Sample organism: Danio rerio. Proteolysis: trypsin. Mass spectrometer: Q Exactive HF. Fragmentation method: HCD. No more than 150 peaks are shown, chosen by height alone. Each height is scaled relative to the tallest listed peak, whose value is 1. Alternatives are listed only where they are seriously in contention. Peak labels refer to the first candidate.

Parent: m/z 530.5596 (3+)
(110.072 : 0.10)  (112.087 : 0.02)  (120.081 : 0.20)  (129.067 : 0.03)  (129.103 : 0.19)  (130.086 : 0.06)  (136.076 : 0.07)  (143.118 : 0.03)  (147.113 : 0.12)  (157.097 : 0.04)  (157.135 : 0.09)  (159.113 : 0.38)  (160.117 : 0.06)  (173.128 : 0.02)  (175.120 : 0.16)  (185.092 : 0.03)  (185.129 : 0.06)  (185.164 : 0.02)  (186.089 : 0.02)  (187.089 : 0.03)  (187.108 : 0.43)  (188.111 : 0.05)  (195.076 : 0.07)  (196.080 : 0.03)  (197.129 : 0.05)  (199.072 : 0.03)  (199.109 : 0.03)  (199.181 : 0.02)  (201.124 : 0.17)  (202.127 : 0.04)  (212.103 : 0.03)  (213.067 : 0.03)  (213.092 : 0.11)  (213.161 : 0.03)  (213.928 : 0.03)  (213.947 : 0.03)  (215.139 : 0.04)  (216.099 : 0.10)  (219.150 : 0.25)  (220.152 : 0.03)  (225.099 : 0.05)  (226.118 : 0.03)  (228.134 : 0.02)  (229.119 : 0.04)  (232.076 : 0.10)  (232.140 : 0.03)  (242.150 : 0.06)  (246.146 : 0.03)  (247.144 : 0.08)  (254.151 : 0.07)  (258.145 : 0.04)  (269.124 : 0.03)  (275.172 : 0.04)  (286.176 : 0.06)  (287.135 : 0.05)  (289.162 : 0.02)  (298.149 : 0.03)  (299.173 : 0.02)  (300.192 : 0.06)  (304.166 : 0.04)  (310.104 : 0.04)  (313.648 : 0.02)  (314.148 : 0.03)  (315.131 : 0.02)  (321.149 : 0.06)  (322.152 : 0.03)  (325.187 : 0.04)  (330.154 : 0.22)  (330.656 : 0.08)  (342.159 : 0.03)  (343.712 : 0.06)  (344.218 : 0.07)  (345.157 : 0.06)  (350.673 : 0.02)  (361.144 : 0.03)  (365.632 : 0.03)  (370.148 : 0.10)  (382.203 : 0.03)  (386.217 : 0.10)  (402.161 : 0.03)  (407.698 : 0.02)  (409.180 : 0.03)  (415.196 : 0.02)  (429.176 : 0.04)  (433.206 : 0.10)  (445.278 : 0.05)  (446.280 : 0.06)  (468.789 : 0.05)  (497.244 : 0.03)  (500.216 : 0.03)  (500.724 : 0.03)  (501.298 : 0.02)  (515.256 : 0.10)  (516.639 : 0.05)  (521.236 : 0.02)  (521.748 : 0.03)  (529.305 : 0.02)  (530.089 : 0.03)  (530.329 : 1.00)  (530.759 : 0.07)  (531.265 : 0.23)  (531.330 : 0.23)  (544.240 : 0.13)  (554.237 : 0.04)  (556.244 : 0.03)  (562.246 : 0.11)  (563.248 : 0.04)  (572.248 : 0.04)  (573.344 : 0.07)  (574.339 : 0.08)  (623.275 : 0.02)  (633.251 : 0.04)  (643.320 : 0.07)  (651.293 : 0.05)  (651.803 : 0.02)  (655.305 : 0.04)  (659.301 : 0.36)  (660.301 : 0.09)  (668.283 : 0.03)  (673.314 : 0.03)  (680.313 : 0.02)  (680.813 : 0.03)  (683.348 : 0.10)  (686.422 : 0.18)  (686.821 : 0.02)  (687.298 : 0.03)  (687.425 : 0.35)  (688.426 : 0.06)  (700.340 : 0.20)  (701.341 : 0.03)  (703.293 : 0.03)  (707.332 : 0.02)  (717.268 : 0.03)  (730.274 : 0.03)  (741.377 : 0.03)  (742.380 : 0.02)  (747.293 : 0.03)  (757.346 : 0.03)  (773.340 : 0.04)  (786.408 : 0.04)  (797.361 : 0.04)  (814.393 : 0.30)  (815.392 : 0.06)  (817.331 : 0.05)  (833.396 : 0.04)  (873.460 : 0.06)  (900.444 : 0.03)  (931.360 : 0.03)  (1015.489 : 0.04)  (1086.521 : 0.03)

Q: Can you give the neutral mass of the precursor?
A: Mass (neutral) 1588.657 Da, computed as (m/z − 1.00728) × 3.

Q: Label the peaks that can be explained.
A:
* 175.120 = y1
* 304.166 = y2
* 433.206 = y3
* 562.246 = y4
* 659.301 = y5
* 330.154 = y5^2
* 773.340 = y6
* 185.092 = b2
* 409.180 = b4
* 572.248 = b5
* 703.293 = b6
* 817.331 = b7
* 931.360 = b8
* 287.135 = y2-17
* 415.196 = y3-18
* 544.240 = y4-18
* 321.149 = y5-18^2
* 554.237 = b5-18
* 157.097 = a2
* 322.152 = internal-PHS
* 110.072 = imm(H)
* 112.087 = imm(R-17)
* 136.076 = imm(Y)
* 330.656 = y5^2 M+1
* 563.248 = y4 M+1
* 660.301 = y5 M+1

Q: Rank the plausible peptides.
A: SPHSYMNNPEEER [99%]

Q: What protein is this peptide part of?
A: Neutral ceramidase (asah2, Q5W7F1), residues 215 to 227.

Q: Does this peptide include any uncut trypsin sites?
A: None present.

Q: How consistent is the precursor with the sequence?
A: By calculation the m/z is 530.5598, which means an error of -0.4 ppm.

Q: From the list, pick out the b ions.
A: b2, b4, b5, b6, b7 and b8.